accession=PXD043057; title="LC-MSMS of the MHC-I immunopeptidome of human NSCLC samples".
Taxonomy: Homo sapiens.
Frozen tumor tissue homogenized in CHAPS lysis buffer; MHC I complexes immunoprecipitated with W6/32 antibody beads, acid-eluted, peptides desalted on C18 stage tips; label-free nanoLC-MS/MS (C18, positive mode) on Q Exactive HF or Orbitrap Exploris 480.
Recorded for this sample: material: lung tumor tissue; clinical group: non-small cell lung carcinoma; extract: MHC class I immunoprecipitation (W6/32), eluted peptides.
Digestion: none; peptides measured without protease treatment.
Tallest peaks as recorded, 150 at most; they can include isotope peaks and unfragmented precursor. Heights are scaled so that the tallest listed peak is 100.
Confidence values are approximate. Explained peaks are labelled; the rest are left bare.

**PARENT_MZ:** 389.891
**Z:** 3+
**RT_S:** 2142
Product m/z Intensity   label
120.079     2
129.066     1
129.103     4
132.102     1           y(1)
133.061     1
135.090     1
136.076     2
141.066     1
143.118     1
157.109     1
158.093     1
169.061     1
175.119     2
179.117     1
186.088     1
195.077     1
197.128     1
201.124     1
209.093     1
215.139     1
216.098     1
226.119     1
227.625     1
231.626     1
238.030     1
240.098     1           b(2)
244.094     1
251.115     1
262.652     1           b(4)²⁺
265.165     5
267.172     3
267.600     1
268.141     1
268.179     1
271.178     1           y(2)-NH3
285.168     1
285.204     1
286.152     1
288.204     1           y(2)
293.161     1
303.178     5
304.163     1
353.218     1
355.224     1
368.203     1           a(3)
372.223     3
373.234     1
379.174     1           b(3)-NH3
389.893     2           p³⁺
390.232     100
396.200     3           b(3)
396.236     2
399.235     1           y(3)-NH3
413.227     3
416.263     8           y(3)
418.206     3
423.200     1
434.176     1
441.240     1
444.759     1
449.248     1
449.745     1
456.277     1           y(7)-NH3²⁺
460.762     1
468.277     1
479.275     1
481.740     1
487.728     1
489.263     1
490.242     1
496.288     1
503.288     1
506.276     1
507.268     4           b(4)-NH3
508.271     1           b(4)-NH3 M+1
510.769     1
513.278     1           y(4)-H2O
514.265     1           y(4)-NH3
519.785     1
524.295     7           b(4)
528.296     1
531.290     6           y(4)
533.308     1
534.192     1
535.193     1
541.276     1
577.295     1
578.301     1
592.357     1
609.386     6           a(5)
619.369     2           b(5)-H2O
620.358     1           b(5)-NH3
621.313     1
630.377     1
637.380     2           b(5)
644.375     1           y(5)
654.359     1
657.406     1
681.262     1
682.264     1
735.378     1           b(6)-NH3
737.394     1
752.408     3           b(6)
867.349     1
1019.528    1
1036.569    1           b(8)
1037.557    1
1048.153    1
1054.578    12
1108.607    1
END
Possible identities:
1. [Gln->pyro-Glu]-QQRKIDQRI (0.99)
PTMs: cyclisation to pyroglutamate on the N-terminus
Molecular formula: C49H86N18O15
Calculated monoisotopic mass: 1166.6520 Da
Bond coverage: 7 of 8
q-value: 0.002
Taxon: Homo sapiens
Stretches of unproven order: Q1-Q2